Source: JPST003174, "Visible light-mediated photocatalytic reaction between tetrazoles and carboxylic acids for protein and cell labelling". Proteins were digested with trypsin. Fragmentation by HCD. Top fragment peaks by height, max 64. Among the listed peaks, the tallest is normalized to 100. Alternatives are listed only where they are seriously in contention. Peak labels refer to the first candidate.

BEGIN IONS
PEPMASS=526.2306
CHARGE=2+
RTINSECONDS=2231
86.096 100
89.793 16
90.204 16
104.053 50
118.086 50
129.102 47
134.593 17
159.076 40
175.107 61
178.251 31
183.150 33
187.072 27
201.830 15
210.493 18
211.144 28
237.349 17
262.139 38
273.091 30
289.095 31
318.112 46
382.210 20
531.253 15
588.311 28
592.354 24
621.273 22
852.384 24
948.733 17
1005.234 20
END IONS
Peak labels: 86.096: L/I immonium, 175.107: y_2, 104.053: M immonium, 118.086: y_1, 318.112: b_3, 159.076: a_2, 262.139: y_3, 289.095: internal C(+57.02)AG, 187.072: b_2
ID: DAMIC(+57.02)AGASGV - 99%
Modified residues: carbamidomethylation on C5; Molecular formula: C41H70N12O16S2; Theoretical neutral mass: 1050.4474 Da; Share of listed intensity explained: 50%; Bonds covered: 5 of 10; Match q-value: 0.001; Residues whose order the peaks leave open: D1-A2, I4-A8